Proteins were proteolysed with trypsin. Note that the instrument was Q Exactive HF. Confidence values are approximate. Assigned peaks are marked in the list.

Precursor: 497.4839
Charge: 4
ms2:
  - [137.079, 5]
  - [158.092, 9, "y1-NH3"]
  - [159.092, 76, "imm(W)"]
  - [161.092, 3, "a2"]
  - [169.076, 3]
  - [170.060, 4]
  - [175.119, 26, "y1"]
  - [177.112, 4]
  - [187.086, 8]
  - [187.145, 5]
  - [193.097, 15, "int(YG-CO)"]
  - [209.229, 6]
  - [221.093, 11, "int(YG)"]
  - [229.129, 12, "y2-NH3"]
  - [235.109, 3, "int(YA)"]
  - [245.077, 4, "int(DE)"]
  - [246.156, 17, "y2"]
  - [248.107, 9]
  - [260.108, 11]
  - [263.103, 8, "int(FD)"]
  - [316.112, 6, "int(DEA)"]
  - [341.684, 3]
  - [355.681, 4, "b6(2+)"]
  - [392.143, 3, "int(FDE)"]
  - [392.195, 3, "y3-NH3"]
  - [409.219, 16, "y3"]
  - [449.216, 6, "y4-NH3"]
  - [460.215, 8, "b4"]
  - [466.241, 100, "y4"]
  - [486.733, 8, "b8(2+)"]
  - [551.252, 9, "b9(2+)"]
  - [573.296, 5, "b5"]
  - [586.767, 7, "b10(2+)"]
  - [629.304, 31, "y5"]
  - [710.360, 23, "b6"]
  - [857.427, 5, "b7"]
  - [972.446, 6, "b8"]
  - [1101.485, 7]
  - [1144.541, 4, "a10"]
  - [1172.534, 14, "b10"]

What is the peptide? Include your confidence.
TSDRLHFDEAWYGYAR (confident, 99%)

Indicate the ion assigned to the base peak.
m/z 466.241 = y4; the last 4 residues (GYAR), charge 1+.

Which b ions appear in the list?
b4, b5, b6, b7, b8, b9 and b10.

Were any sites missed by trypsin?
The enzyme failed to cut after R4, giving a count of 1.